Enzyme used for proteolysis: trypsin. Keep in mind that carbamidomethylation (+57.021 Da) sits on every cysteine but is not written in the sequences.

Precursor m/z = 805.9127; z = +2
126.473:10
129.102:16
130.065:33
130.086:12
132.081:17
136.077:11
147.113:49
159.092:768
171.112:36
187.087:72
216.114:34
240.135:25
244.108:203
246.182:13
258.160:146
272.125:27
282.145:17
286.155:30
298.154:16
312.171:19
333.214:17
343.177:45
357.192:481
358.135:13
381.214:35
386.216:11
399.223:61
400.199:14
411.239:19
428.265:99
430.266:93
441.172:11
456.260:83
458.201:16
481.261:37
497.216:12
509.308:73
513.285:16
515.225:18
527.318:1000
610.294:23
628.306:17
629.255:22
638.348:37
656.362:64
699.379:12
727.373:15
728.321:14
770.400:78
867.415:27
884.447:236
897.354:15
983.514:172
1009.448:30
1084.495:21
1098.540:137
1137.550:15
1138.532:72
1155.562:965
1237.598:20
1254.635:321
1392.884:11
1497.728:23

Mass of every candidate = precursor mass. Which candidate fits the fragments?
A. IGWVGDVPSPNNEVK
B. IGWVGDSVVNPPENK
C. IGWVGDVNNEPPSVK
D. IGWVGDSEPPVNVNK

Chosen: C (IGWVGDVNNEPPSVK). Matched b and y fragment ions: 14 for A, 11 for B, 20 for C and 12 for D.

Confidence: 99%
What each peak is:
129.102	y1-18
130.086	y1-17
147.113	y1
159.092	imm(W)
171.112	b2
216.114	internal GW-28
244.108	internal GW
246.182	y2
258.160	internal WV-28
272.125	internal VGD
282.145	internal PPS
286.155	internal WV
333.214	y3
343.177	internal GWV
357.192	b3
358.135	internal NNE
381.214	internal PPSV
400.199	internal GWVG
428.265	a4
430.266	y4
456.260	b4
458.201	internal WVGD
509.308	y5-18
513.285	b5
527.318	y5
610.294	b6-18
628.306	b6
638.348	y6-18
656.362	y6
699.379	a7
727.373	b7
770.400	y7
867.415	y8-17
884.447	y8
983.514	y9
1084.495	b10
1098.540	y10
1137.550	y11-18
1138.532	y11-17
1155.562	y11
1237.598	y12-17
1254.635	y12
1497.728	y14